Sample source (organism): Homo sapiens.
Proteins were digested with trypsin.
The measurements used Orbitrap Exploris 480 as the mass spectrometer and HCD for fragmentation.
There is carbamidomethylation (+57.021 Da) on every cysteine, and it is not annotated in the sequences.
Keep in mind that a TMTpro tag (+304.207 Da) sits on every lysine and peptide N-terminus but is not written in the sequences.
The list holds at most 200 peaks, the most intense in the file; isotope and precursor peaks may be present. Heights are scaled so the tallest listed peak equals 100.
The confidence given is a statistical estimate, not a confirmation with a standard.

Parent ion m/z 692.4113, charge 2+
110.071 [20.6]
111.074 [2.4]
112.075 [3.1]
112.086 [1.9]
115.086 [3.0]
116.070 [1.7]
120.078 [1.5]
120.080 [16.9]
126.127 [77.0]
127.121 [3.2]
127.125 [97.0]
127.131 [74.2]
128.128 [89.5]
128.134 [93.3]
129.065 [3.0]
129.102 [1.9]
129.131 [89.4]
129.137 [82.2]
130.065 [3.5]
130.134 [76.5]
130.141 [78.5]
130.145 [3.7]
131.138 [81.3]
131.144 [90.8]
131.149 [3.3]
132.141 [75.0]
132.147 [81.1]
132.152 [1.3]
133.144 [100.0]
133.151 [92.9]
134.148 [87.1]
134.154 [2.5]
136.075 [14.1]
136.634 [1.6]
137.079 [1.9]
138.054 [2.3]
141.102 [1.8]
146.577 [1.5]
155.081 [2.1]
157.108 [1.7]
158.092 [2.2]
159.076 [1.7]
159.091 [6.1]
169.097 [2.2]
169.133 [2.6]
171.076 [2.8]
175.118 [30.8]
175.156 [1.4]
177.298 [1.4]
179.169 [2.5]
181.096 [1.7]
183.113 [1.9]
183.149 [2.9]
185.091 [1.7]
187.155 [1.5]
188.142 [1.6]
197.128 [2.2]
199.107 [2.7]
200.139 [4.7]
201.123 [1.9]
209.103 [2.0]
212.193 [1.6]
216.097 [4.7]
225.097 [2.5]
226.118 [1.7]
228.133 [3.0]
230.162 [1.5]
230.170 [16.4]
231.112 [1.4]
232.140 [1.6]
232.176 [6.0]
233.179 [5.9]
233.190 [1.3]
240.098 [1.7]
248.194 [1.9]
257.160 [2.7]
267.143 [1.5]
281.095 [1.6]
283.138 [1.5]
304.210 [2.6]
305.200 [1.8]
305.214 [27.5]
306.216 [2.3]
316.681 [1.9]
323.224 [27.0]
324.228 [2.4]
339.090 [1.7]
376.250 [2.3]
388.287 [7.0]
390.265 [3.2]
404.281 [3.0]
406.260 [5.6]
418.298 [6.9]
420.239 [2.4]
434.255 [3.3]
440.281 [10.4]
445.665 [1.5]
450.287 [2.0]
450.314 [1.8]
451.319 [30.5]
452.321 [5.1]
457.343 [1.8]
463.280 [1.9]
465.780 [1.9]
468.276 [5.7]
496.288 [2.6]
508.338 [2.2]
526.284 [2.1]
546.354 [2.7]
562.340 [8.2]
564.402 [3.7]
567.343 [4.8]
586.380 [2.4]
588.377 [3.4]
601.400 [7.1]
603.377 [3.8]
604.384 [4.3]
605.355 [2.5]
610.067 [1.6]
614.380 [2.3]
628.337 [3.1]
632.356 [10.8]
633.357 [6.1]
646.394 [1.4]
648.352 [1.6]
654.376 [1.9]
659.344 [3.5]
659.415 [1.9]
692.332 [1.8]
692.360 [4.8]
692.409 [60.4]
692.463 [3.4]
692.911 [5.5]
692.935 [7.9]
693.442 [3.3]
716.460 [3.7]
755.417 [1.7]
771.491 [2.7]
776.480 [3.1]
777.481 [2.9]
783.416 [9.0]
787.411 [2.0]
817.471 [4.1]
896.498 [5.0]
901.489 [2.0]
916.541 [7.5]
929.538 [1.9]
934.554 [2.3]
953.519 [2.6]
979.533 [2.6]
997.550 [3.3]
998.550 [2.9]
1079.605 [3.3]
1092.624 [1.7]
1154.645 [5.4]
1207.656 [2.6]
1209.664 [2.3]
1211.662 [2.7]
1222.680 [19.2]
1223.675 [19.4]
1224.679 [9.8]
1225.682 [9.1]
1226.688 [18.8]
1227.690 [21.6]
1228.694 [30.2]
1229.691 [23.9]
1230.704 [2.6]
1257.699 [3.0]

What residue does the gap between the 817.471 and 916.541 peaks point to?
Gap of 99.070 observed, consistent with residue mass 99.068 for valine (V).

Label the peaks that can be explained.
y1 at 175.118; y5 at 601.400; y7 at 817.471; y8 at 916.541; b1 at 468.276; b2 at 567.343; b3 at 654.376; b4 at 783.416; b5 at 896.498; b6 at 997.550; y1-H2O at 157.108; y1-NH3 at 158.092; y2-NH3 at 257.160; b6-H2O at 979.533; b7-H2O at 1092.624; a1 at 440.281; a4 at 755.417; p++ at 692.409; imm(R-NH3) at 112.086; imm(Y) at 136.075; tag ion at 305.214; reporter ion at 126.127; reporter ion at 127.121; reporter ion at 127.125; reporter ion at 127.131; reporter ion at 128.128; reporter ion at 128.134; reporter ion at 129.131; reporter ion at 129.137; reporter ion at 130.134; reporter ion at 130.141; reporter ion at 130.145; reporter ion at 131.138; reporter ion at 131.144; reporter ion at 131.149; reporter ion at 132.141; reporter ion at 132.147; reporter ion at 132.152; reporter ion at 133.144; reporter ion at 133.151; reporter ion at 134.148; reporter ion at 134.154; imm(Y) isotope at 137.079; tag ion isotope at 306.216; p++ isotope at 692.911; b6 isotope at 998.550

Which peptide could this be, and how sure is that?
YVSELTLVR
Confidence: 0.99

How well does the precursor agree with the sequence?
Error -1.0 ppm vs. calculated m/z 692.4120.

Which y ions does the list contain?
y1, y5, y7 and y8.

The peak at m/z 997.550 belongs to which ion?
The m/z 997.550 peak is b6, meaning the first 6 residues (YVSELT), charge 1+.

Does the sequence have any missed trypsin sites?
None present.